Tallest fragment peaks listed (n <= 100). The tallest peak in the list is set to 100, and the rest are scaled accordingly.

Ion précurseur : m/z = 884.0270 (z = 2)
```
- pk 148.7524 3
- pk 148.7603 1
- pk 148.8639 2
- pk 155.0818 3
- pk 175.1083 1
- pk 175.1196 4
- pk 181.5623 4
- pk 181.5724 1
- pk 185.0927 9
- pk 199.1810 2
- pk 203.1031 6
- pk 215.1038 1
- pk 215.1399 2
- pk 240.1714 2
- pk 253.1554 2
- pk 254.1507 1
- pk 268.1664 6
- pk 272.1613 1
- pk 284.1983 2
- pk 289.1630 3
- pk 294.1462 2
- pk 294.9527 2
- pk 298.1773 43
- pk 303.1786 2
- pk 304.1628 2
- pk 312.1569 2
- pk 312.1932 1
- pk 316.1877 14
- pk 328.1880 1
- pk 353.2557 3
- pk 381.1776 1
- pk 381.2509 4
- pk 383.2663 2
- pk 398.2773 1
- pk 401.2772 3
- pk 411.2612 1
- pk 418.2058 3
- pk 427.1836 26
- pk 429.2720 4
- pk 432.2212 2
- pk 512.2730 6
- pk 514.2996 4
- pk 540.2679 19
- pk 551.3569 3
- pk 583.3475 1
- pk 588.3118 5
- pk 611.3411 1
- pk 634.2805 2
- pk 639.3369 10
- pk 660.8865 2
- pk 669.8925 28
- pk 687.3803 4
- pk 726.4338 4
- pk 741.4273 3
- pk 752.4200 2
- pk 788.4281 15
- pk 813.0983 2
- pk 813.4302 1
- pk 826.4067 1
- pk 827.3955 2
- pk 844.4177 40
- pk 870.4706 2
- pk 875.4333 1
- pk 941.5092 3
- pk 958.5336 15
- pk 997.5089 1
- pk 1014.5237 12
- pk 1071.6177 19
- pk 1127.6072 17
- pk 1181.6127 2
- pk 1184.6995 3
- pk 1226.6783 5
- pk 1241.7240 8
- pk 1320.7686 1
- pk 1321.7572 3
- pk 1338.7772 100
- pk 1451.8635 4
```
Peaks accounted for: 175.1196 [y1 +R] | 289.1630 [y2 +N] | 418.2058 [y3 +E] | 588.3118 [y4 +K(ac)] | 687.3803 [y5 +V] | 788.4281 [y6 +T] | 958.5336 [y7 +K(ac)] | 1071.6177 [y8 +L] | 1184.6995 [y9 +I] | 1241.7240 [y10 +G] | 1338.7772 [y11 +P] | 669.8925 [y11 2+] | 1451.8635 [y12 +L] | 726.4338 [y12 2+] | 203.1031 [b2 +TT] | 316.1877 [b3 +L] | 429.2720 [b4 +L] | 583.3475 [b6 +PG] | 941.5092 [y7-NH3] | 1320.7686 [y11-H2O] | 1321.7572 [y11-NH3] | 660.8865 [y11-H2O 2+] | 185.0927 [b2-H2O] | 298.1773 [b3-H2O] | 411.2612 [b4-H2O] | 175.1083 [a2] | 401.2772 [a4] | 155.0818 [int(PG)] | 215.1399 [int(TL)] | 254.1507 [int(K(ac)T-H2O)] | 268.1664 [int(LPG)] | 272.1613 [int(K(ac)T)] | 284.1983 [int(LK(ac))] | 381.2509 [int(LLPG)] | 551.3569 [int(PGILK(ac))]
Top candidate: TTLLPGILK(ac)TVK(ac)ENR
Reliability: strong
Chemical formula: C79H139N21O24 | Theoretical neutral mass: 1766.0302 Da | Mass error: +5.2 ppm | Bonds covered: 13 of 14 | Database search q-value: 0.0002 | Source protein: Phenylalanine--tRNA ligase beta subunit (FRS1, P15624) | Protein's organism: Saccharomyces cerevisiae | Precursor neutral mass: 1766.039 Da | Order not fixed by the main ion series: none

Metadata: Taxonomy: Saccharomyces cerevisiae. Recorded for this sample: material: cells; medium: medium lacking leucine and uracil. Peptides were produced with trypsin as the protease. MS2 spectra: HCD, acquired on Orbitrap Eclipse.